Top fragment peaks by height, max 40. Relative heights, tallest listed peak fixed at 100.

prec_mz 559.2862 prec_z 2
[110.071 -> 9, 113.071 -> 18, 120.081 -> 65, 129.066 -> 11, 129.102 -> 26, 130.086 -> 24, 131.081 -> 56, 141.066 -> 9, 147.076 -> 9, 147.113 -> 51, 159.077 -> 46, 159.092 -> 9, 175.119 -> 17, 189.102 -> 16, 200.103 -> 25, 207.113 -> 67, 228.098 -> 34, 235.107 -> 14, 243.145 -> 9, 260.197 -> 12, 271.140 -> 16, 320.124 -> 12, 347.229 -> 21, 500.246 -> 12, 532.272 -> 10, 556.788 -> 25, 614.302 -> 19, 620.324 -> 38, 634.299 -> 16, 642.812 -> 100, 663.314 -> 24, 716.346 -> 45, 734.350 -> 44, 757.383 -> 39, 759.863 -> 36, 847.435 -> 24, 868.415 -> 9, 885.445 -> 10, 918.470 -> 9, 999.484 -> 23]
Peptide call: AGAALAMAADGAK (prob. 99%)
Chemical formula: C46H80N14O16S; Monoisotopic mass: 1116.5597 Da; Share of listed intensity explained: 30%; Precursor neutral mass: 1116.558 Da; Stretches of unproven order: A1-G2, A8-A12
Labelled peaks:
* 129.07 = b2
* 129.10 = y1-H2O
* 130.09 = y1-NH3
* 147.11 = y1
* 200.10 = b3
* 243.15 = a4
* 271.14 = b4
* 532.27 = y6
* 663.31 = y7
* 716.35 = y8-H2O
* 734.35 = y8
* 847.44 = y9
* 918.47 = y10
Probably co-isolated: ASSFGDLNQHGTDSIK [z=3] - b2 159.08, y2 260.20, y3 347.23, y6 620.32, y7 757.38, y8 885.45, y9 999.48

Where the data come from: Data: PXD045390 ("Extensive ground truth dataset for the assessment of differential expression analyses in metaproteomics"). FASP (pure cultures, matrix 1) or S-Trap (matrices 2, 3) lysis and tryptic digestion, C18 desalting; peptides mixed at defined ratios; 1 µg on 75 cm C18 nanoLC, 140 min gradient, Orbitrap Exploris 480 DDA top15. Peptides were produced with trypsin as the protease. Fragment spectra were generated by HCD and measured on Orbitrap Exploris 480.